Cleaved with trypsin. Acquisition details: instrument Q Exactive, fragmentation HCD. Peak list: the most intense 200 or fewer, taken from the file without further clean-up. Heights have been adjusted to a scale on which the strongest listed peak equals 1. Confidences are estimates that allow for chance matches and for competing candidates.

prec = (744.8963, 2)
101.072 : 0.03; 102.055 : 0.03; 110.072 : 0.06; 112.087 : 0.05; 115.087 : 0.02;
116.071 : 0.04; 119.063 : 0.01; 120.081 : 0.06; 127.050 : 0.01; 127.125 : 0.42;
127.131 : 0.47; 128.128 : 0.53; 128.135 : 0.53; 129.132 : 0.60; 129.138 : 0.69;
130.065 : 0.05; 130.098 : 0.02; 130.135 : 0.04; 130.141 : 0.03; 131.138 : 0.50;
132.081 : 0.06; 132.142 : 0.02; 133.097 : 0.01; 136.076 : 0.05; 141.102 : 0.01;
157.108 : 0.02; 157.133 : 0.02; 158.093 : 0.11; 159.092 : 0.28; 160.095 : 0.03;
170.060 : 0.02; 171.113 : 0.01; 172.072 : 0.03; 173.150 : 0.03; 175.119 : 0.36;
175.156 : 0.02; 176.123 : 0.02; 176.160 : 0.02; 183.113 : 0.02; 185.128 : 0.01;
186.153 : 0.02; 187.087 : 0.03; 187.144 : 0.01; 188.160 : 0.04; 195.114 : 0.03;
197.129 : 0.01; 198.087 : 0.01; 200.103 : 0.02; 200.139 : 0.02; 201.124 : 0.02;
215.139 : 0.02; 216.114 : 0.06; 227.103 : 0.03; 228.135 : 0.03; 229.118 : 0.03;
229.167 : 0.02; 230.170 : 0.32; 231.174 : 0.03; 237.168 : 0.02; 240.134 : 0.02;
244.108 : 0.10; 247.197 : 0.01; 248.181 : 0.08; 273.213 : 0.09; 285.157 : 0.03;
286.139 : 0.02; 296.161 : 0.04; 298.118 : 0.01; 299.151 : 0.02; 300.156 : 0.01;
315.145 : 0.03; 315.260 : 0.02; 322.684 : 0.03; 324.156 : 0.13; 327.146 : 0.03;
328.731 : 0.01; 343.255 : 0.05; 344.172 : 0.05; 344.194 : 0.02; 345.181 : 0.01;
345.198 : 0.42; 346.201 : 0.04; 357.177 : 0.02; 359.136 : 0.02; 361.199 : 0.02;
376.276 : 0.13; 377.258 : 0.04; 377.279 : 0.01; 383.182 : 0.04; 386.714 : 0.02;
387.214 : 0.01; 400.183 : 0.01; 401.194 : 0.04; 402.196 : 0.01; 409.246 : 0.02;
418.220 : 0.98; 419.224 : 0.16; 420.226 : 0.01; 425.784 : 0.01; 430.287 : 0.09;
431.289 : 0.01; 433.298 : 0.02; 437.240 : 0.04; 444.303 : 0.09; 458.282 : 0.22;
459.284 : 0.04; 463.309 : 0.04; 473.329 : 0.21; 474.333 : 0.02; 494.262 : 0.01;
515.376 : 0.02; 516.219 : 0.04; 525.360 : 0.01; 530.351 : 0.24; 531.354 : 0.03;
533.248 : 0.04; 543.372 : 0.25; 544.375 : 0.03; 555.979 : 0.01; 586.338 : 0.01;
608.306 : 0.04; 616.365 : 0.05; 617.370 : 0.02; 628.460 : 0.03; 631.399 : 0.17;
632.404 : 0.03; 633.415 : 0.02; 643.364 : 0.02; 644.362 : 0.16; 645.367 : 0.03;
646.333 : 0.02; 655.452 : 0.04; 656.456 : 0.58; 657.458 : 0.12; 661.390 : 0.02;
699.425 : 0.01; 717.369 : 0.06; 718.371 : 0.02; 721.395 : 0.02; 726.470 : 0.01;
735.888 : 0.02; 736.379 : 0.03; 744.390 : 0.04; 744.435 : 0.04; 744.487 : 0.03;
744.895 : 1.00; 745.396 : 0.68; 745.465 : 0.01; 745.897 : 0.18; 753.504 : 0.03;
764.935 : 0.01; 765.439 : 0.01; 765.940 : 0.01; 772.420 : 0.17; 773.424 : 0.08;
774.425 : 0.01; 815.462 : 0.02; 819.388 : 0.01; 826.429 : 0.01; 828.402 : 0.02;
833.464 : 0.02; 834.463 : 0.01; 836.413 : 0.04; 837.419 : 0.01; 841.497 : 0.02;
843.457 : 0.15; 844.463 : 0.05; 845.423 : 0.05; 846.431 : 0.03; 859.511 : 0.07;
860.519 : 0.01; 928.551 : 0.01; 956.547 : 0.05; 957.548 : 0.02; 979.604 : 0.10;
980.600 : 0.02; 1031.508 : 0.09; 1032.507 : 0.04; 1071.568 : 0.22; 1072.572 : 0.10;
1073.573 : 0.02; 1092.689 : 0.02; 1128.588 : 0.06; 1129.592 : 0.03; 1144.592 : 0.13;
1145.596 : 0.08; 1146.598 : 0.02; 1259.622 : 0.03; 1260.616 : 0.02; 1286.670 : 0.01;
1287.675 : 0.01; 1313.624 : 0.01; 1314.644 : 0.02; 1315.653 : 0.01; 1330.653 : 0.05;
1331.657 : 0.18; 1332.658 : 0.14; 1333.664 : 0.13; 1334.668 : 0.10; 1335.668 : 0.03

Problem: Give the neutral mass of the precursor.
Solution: Using (m/z − 1.00728) × 2, the mass is 1487.778 Da.

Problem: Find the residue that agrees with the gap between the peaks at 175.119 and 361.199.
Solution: Spacing 186.080 -> tryptophan (W), residue mass 186.079.

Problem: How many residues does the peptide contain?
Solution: Residues: 10.

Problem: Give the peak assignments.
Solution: 175.119 y1, 361.199 y2, 418.220 y3, 533.248 y4, 646.333 y5, 717.369 y6, 845.423 y7, 1031.508 y8, 1144.592 y9, 345.198 b1, 458.282 b2, 644.362 b3, 772.420 b4, 843.457 b5, 956.547 b6, 1071.568 b7, 1128.588 b8, 157.108 y1-H2O, 158.093 y1-NH3, 344.172 y2-NH3, 401.194 y3-NH3, 516.219 y4-NH3, 828.402 y7-NH3, 826.429 b5-NH3, 430.287 a2, 616.365 a3, 815.462 a5, 928.551 a6, 735.888 precursor-H2O^2, 736.379 precursor-NH3^2, 744.895 precursor^2, 157.133 internal AL-CO, 185.128 internal AL, 200.103 internal QA, 201.124 internal LN(+0.98)-CO, 216.114 internal GW-CO, 229.118 internal LN(+0.98), 244.108 internal GW, 286.139 internal LN(+0.98)G, 300.156 internal ALN(+0.98), 315.145 internal WQ, 357.177 internal ALN(+0.98)G, 359.136 internal N(+0.98)GW, 101.072 Imm-Q, 112.087 Imm-R-NH3, 159.092 Imm-W, 230.170 cleaved tag, 127.125 tag reporter, 127.131 tag reporter, 128.128 tag reporter, 128.135 tag reporter, 129.132 tag reporter, 129.138 tag reporter, 130.135 tag reporter, 130.141 tag reporter, 131.138 tag reporter, 132.142 tag reporter+i, 160.095 Imm-W+i, 176.123 y1+i, 231.174 cleaved tag+i, 346.201 b1+i, 402.196 y3-NH3+i, 419.224 y3+i, 420.226 y3+2i, 431.289 a2+i, 459.284 b2+i, 617.370 a3+i, 645.367 b3+i, 718.371 y6+i, 745.396 precursor^2+i, 745.897 precursor^2+2i, 773.424 b4+i, 774.425 b4+2i, 844.463 b5+i, 846.431 y7+i, 957.548 b6+i, 1032.507 y8+i, 1072.572 b7+i, 1073.573 b7+2i, 1129.592 b8+i, 1145.596 y9+i, 1146.598 y9+2i

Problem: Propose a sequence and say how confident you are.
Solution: (+229.16)-DLWQALN(+0.98)GWR
Confidence in the match: very strong

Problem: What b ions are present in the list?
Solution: b1, b2, b3, b4, b5, b6, b7 and b8.

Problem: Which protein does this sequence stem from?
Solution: Sorcin (sri, A0A669E2Z8), residues 109 to 118; the same sequence is also encoded elsewhere (other genes: 1).

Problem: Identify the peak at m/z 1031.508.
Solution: m/z 1031.508 is identified as y8, representing the last 8 residues (WQALNGWR), charge 1+.

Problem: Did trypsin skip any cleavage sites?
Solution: There are none.